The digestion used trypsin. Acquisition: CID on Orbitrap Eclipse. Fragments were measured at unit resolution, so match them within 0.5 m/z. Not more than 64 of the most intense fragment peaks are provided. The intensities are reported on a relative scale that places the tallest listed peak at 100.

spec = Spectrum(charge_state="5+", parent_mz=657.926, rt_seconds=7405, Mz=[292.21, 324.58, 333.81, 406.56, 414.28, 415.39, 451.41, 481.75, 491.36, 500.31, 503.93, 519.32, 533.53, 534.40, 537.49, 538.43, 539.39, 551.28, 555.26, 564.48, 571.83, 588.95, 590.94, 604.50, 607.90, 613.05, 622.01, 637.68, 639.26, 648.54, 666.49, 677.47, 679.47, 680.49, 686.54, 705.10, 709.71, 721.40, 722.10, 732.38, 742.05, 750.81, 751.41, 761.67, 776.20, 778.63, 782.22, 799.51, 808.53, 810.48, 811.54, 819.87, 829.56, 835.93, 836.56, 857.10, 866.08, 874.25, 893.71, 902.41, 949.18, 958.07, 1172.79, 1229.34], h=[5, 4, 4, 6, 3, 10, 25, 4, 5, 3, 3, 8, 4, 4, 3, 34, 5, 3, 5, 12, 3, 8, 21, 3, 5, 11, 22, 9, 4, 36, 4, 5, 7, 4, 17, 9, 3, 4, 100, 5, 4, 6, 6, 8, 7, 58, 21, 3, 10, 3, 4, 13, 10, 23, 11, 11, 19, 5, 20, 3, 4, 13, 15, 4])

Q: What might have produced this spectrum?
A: (tmtpro)-EAQRDYLDFLDDEEDQGIYQSK(tmtpro)
Assignment confidence: confident
Next best: nothing close

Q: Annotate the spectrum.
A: {"y3++": 333.81, "y4++": 415.39, "y1+": 451.41, "b6++": 534.40, "y2+": 538.43, "y2+ isotope": 539.39, "y7++": 564.48, "b7++": 590.94, "y8++": 622.01, "b8++": 648.54, "y3+": 666.49, "y9++": 686.54, "b9++": 722.10, "b10++": 778.63, "y11++": 808.53, "y4-H2O+": 811.54, "y4+": 829.56, "b11++": 835.93, "y12-H2O++": 857.10, "y12++": 866.08, "b12++": 893.71, "b13++": 958.07, "b17++": 1172.79, "b18++": 1229.34}